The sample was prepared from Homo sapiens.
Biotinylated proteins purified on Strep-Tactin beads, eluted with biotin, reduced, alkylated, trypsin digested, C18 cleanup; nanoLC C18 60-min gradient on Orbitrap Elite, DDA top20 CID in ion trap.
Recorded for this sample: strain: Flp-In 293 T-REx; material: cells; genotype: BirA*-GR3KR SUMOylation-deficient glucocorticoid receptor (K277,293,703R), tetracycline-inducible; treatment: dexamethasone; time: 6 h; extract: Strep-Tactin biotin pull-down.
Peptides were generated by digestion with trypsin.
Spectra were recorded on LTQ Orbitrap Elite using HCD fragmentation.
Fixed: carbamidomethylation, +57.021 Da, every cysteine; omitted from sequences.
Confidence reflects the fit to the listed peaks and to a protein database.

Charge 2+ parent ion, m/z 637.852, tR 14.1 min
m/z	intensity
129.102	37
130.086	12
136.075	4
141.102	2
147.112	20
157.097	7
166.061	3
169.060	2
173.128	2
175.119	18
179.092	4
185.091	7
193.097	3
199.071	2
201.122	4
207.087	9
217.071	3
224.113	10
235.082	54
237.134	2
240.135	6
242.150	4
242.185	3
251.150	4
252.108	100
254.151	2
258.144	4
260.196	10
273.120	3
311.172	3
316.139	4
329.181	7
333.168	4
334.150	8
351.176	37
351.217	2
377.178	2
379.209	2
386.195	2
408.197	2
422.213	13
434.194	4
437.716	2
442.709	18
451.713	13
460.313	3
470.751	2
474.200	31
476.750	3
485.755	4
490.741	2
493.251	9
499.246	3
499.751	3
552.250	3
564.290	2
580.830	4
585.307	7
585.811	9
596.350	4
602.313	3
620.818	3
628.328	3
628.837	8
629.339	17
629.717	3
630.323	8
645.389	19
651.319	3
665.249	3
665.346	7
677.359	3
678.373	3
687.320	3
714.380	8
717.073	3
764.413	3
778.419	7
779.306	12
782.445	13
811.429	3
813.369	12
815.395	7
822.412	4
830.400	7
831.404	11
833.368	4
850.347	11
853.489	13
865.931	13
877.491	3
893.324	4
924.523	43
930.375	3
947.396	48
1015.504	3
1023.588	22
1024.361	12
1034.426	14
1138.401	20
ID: NHVAAHGQSLLK (99%)
Mods: none; Formula: C55H91N19O16; Calculated monoisotopic mass: 1273.6891 Da; Intensity explained: 56%; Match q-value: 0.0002; From protein: Chromosome alignment-maintaining phosphoprotein 1 (CHAMP1, Q96JM3); Protein positions: 755-766; Species: Homo sapiens
Interpreted peaks:
mz,ion
129.102,y1-H2O
130.086,y1-NH3
147.112,y1
173.128,internal SL-CO
201.122,internal SL
224.113,a2
235.082,b2-NH3
237.134,internal HV
242.185,y2-H2O
252.108,b2
260.196,y2
273.120,internal GQS
333.168,b3-H2O
334.150,b3-NH3
351.176,b3
379.209,internal HVAA
408.197,b8++
422.213,b4
442.709,b9-H2O++
451.713,b9++
460.313,y4
493.251,b5
499.246,b10-H2O++
499.751,b10-H2O++ isotope
580.830,y11++
628.837,parent-H2O++
629.339,parent-NH3++
645.389,y6
687.320,b7
782.445,y7
815.395,b8
853.489,y8
924.523,y9
1015.504,b10
1023.588,y10
Further peaks fit a co-eluting peptide: AGLSPANCQSDR [z=2] - y1 175.119, b3 242.150, b4 329.181, y3 377.178, y6 779.306, y7 850.347, y8 947.396, y9 1034.426